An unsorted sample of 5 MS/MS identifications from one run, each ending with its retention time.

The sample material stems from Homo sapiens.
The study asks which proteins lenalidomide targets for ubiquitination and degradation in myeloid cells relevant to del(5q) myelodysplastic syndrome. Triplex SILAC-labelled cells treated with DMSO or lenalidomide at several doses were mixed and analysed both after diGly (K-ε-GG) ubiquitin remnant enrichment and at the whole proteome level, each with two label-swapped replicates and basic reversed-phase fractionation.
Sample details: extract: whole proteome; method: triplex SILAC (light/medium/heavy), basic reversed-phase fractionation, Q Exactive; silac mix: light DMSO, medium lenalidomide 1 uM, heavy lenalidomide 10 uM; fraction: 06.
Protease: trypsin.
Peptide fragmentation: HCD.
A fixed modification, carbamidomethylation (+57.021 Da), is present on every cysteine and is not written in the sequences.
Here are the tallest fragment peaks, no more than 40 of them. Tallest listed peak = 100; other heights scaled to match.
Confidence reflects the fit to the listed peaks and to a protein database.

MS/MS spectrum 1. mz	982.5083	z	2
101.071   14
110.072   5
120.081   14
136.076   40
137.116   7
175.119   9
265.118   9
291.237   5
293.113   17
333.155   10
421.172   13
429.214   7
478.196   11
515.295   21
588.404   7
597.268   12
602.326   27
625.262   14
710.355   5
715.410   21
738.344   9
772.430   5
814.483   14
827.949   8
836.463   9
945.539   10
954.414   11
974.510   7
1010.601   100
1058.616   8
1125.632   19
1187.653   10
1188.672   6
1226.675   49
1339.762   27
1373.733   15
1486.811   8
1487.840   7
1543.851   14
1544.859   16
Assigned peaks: 175.119 is y1 +R, 515.295 is y4 +PKD, 602.326 is y5 +S, 715.410 is y6 +L, 814.483 is y7 +V, 1010.601 is y9 +PV, 1125.632 is y10 +D, 1226.675 is y11 +T, 1339.762 is y12 +I, 1543.851 is y14 +GF, 772.430 is y14++, 836.463 is y15++ +Q, 293.113 is b2 +YE, 421.172 is b3 +Q, 478.196 is b4 +G, 625.262 is b5 +F, 738.344 is b6 +I, 954.414 is b8 +TD, 827.949 is y15-NH3++, 265.118 is a2, 597.268 is a5, 710.355 is a6, 333.155 is internal-QGF, 101.071 is Imm-Q, 120.081 is Imm-F, 136.076 is Imm-Y, 1544.859 is y14 iso1
Best hit: YEQGFITDPVVLSPKDR (prob. 99%)
RT: 63.2 min

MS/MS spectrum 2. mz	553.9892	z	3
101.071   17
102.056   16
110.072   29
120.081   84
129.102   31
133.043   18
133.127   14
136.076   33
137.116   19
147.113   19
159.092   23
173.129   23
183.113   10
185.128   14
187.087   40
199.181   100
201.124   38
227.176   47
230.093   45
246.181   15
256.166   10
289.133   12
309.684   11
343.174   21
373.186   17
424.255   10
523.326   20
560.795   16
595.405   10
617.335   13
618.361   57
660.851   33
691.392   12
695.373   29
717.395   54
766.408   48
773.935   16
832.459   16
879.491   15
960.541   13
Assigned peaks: 147.113 is y1 +K, 246.181 is y2 +V, 618.361 is y5 +PFQ, 309.684 is y5++, 832.459 is y7 +DV, 560.795 is y9++ +CK, 617.335 is y10++ +L, 660.851 is y11++ +S, 717.395 is y12++ +I, 773.935 is y13++ +L, 227.176 is b2 +LL, 129.102 is y1-H2O, 199.181 is a2, 173.129 is internal-IS-CO, 183.113 is internal-IS-H2O, 201.124 is internal-IS, 289.133 is internal-CK, 373.186 is internal-PFQ, 101.071 is Imm-Q, 120.081 is Imm-F, 133.043 is Imm-C(cam)
Best hit: LLISLCKDVPFQVK (prob. 99%)
RT: 74.0 min

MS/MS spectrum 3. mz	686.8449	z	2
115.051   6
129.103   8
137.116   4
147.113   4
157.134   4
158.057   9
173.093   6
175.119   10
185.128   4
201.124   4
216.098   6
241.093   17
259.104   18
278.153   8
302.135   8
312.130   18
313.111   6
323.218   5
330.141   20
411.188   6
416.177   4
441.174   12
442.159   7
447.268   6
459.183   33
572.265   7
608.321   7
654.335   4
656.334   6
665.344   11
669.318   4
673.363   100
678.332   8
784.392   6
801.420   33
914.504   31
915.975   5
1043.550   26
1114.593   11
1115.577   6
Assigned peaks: 175.119 is y1 +R, 447.268 is y4 +SGK, 673.363 is y6 +PE, 801.420 is y7 +Q, 914.504 is y8 +L, 1043.550 is y9 +E, 1114.593 is y10 +A, 608.321 is y11++ +T, 158.057 is b1 +(carb)-N, 259.104 is b2 +T, 330.141 is b3 +A, 459.183 is b4 +E, 572.265 is b5 +L, 656.334 is y6-NH3, 784.392 is y7-NH3, 241.093 is b2-H2O, 312.130 is b3-H2O, 313.111 is b3-NH3, 441.174 is b4-H2O, 442.159 is b4-NH3, 678.332 is prec-NH3++, 173.093 is internal-TA, 302.135 is internal-TAE
Best hit: (carb)-NTAELQPESGKR (prob. 99%)
RT: 24.1 min

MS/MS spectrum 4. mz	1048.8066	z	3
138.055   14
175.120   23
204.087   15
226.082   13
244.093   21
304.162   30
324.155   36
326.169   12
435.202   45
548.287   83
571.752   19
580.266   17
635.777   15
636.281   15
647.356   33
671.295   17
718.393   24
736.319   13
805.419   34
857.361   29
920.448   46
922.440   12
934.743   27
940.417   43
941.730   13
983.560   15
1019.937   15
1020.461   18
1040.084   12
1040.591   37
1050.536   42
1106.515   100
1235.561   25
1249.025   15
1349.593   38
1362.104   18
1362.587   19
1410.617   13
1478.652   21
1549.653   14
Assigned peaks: 175.120 is y1 +R, 304.162 is y2 +E, 435.202 is y3 +M, 548.287 is y4 +L, 647.356 is y5 +V, 718.393 is y6 +A, 805.419 is y7 +S, 920.448 is y8 +D, 1106.515 is y10 +GE, 1235.561 is y11 +E, 1349.593 is y12 +N, 1478.652 is y13 +E, 1549.653 is y14 +A, 940.417 is y26+++, 326.169 is b3 +(pyro)-QLT, 1019.937 is b19++, 244.093 is internal-QD, 324.155 is internal-PPE
Best hit: (pyro)-QLTPPEGSSKSEQDQAENEGEDSAVLMER (prob. 99%)
RT: 59.5 min

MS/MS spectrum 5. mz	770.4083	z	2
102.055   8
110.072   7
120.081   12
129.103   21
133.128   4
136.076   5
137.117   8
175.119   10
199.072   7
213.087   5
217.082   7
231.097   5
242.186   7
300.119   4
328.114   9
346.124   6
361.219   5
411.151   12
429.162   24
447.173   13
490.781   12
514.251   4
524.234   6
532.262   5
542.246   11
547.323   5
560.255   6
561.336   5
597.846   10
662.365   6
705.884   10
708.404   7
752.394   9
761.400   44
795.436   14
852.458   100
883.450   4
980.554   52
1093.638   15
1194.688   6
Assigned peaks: 175.119 is y1 +R, 361.219 is y3 +SV, 561.336 is y5 +SL, 708.404 is y6 +F, 795.436 is y7 +S, 852.458 is y8 +G, 980.554 is y9 +K, 490.781 is y9++, 1093.638 is y10 +L, 547.323 is y10++, 1194.688 is y11 +T, 597.846 is y11++, 662.365 is y12++ +E, 705.884 is y13++ +S, 217.082 is b2 +ES, 346.124 is b3 +E, 447.173 is b4 +T, 560.255 is b5 +L, 199.072 is b2-H2O, 328.114 is b3-H2O, 429.162 is b4-H2O, 542.246 is b5-H2O, 102.055 is a1, 532.262 is a5, 761.400 is prec-H2O++, 213.087 is internal-ET-H2O, 231.097 is internal-ET, 242.186 is internal-LK, 120.081 is Imm-F
Best hit: ESETLKGSFSLSVR (prob. 99%)
RT: 50.2 min